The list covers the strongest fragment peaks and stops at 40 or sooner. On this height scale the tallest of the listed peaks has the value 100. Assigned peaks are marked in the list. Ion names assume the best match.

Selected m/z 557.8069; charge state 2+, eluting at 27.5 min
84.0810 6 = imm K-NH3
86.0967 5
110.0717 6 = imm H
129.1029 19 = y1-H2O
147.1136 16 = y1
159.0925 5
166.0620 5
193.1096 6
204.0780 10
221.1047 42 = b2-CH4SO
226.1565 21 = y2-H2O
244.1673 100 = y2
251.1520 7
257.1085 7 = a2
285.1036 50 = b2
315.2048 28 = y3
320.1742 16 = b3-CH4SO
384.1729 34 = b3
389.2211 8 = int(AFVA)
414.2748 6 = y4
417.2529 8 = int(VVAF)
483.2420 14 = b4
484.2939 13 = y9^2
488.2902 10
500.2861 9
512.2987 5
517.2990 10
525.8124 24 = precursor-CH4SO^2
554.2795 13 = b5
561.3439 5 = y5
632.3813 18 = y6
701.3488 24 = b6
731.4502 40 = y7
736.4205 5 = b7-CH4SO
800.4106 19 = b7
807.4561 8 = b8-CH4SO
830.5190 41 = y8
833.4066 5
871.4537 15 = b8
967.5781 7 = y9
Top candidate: M(ox)HVVAFVAPK - 0.99
Molecular formula: C52H83N13O12S
Monoisotopic mass: 1113.6005 Da
Error: -1.1 ppm
Matched intensity: 89%
Bonds covered: 9 of 9
Order not shown by the fragments: none

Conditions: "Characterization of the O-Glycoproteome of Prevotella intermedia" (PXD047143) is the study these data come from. The specimen is from Prevotella intermedia ATCC 25611 = DSM 20706. Sample details: strain: ATCC 25611. Peptides were generated by digestion with trypsin. What were the spectra measured on? Orbitrap Fusion Lumos.